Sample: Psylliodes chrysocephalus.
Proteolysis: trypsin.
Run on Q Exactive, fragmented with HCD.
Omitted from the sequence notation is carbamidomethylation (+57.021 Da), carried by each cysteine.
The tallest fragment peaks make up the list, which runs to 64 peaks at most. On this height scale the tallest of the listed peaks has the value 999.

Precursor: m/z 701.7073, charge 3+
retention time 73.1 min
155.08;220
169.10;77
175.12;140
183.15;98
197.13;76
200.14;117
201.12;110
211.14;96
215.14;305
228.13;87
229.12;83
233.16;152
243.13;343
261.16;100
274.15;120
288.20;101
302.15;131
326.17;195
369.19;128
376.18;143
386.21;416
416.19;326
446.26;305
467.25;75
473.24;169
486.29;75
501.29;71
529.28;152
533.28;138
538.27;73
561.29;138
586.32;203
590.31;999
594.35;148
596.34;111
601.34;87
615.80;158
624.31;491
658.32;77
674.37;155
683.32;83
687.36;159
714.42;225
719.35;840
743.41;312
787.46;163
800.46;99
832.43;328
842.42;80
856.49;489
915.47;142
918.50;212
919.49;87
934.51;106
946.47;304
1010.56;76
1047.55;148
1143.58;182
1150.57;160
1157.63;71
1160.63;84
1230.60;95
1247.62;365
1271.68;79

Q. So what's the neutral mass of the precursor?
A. 2102.100 Da, calculated as (m/z − 1.00728) × 3.

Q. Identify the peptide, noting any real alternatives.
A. AAKPLDFLPGFNLEGFPNR
P(correct): 99%

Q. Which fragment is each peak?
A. [(175.12, "y1"), (386.21, "y3"), (533.28, "y4"), (590.31, "y5"), (719.35, "y6"), (832.43, "y7"), (946.47, "y8"), (1150.57, "y10"), (1247.62, "y11"), (624.31, "y11^2"), (596.34, "b6"), (743.41, "b7"), (856.49, "b8"), (1010.56, "b10"), (1157.63, "b11"), (1271.68, "b12"), (369.19, "y3-NH3"), (538.27, "y9-H2O^2"), (1230.60, "y11-NH3"), (615.80, "y11-NH3^2"), (155.08, "int(PG)"), (183.15, "int(PL-CO)"), (200.14, "int(AK)"), (201.12, "int(LD-CO)"), (211.14, "int(PL)"), (215.14, "int(LE-CO)"), (228.13, "int(NL)"), (229.12, "int(LD)"), (243.13, "int(LE)"), (302.15, "int(PGF)"), (326.17, "int(PLD)"), (416.19, "int(PGFN)"), (473.24, "int(PLDF)"), (529.28, "int(PGFNL)"), (586.32, "int(PLDFL)"), (658.32, "int(PGFNLE)")]
Probable second peptide in the scan: FLDIDLGPNIMR (2+, m/z 702.37): b2 261.16, b3 376.18, y6 687.36, y8 915.47, y10 1143.58